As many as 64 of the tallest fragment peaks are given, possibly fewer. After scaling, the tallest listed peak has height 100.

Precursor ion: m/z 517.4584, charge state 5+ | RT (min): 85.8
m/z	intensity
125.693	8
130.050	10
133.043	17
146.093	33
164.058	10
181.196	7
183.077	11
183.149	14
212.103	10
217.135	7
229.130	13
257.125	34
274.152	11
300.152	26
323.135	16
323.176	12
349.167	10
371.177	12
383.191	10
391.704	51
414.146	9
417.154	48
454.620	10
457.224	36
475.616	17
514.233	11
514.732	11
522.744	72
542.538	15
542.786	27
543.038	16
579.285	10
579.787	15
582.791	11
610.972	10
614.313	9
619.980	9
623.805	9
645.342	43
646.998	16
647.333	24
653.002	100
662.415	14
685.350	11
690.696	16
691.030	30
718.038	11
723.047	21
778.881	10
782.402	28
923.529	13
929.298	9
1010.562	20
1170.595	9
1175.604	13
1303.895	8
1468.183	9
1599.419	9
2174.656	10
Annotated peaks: 133.043: imm C(cam); 229.130: a(2); 257.125: b(2); 323.176: y(6)²⁺; 371.177: internal-C[+57.0215]PI; 383.191: y(7)-NH3²⁺; 391.704: y(7)²⁺; 417.154: b(3); 457.224: y(8)²⁺; 514.233: y(9)-NH3²⁺; 514.732: y(9)-NH3²⁺+i; 522.744: y(9)²⁺; 579.285: y(10)²⁺; 579.787: y(10)²⁺+i; 619.980: y(16)³⁺; 645.342: y(6); 653.002: y(17)³⁺; 690.696: y(18)³⁺; 691.030: y(18)³⁺+i; 723.047: y(19)³⁺; 782.402: y(7)
Leading candidate: [+57.0215]-AQC[+57.0215]PIVERLTNSLMMHGRNNGK
ID confidence: 0.75
Other candidates: none
Measured neutral mass: 2582.256 Da

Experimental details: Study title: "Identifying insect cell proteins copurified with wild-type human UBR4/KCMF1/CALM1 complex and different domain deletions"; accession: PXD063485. Derived from Trichoplusia ni. Experimental condition: strain: High Five cells; material: purified recombinant human UBR4/KCMF1/CALM1 complex with copurified insect proteins; extract: HisTrap affinity and size-exclusion purification. Proteins were subjected to digestion with trypsin. Run on Orbitrap Exploris 480, fragmented with HCD.